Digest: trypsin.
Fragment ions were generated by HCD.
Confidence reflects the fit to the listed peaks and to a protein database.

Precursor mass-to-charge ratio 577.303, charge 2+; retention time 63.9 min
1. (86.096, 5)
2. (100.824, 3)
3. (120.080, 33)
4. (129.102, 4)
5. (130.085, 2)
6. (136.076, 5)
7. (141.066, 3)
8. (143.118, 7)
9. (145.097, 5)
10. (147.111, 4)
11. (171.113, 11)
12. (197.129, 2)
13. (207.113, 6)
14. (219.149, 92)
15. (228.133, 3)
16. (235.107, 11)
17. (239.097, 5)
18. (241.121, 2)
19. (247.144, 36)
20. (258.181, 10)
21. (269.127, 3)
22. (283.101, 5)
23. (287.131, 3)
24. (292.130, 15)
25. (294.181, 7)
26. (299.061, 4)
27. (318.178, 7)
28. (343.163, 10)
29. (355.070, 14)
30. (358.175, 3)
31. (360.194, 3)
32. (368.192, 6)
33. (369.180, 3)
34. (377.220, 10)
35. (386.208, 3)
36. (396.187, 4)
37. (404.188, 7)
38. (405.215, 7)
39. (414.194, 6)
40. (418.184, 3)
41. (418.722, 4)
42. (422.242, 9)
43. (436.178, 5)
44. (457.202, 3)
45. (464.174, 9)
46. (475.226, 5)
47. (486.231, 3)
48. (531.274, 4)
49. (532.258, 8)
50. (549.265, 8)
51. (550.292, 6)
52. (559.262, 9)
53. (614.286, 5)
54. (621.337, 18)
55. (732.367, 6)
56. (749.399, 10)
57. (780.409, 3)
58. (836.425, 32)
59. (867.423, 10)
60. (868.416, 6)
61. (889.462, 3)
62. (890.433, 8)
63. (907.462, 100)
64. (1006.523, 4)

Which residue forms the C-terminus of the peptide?
K, lysine.

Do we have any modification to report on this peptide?
Negative.

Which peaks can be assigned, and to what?
y1	147.11
y2	294.18
y3	422.24
y4	550.29
y5	621.34
y6	749.40
y7	836.43
y7(2+)	418.72
y8	907.46
y9	1006.52
b2	247.14
b3	318.18
b4	405.22
b7	732.37
y1-H2O	129.10
y1-NH3	130.09
y8-H2O	889.46
y8-NH3	890.43
a2	219.15
a4	377.22
VA-CO internal	143.12
VA internal	171.11
AQQF internal	475.23
F immonium	120.08

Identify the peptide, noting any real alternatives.
1. FVASQAQQFK (99%)

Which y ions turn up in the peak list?
y1, y2, y3, y4, y5, y6, y7, y8 and y9.

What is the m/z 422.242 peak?
At m/z 422.242 the ion is y3, which denotes the last 3 residues (QFK), charge 1+.

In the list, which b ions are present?
b2, b3, b4 and b7.